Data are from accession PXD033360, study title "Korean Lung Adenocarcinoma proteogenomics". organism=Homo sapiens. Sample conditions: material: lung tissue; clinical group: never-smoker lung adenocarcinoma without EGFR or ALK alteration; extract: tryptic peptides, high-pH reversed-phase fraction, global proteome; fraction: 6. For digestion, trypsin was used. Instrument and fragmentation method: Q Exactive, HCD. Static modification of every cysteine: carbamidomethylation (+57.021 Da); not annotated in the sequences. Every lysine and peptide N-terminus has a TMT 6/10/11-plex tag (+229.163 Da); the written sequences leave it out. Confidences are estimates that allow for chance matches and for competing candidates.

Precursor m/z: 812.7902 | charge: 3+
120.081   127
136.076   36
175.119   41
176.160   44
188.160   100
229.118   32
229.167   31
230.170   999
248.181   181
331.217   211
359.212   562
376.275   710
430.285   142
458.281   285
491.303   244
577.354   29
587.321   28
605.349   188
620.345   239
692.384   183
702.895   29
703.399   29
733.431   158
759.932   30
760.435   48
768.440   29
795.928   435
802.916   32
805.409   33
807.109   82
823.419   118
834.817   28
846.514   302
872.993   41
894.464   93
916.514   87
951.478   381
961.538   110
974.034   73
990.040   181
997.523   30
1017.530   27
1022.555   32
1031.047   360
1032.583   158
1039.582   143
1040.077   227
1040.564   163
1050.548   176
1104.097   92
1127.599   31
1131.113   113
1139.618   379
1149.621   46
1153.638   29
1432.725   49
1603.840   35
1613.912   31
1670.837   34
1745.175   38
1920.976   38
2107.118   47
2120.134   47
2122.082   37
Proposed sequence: EVFSMAGVVVRADILEDK 99%
Elemental formula: C103[13C]8H184N24[15N]2O32S
Precursor mass error: -0.5 ppm
Intensity explained: 79%
Bond coverage: 16 of 17
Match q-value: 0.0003
Neutral mass: 2435.349 Da
Ion assignments: 376.28 [y1], 491.30 [y2], 620.35 [y3], 733.43 [y4], 846.51 [y5], 961.54 [y6], 1032.58 [y7], 872.99 [y14++], 916.51 [y15++], 990.04 [y16++], 1039.58 [y17++], 359.21 [b1], 458.28 [b2], 605.35 [b3], 692.38 [b4], 823.42 [b5], 894.46 [b6], 951.48 [b7], 1050.55 [b8], 1149.62 [b9], 702.90 [b11++], 795.93 [b13++], 1031.05 [b17++], 805.41 [b5-H2O], 331.22 [a1], 430.29 [a2], 577.35 [a3], 1022.56 [a8], 807.11 [precursor-NH3+++], 229.12 [internal-DI], 120.08 [immonium F], 230.17 [whole tag], 703.40 [b11++ 13C], 1040.08 [y17++ 13C]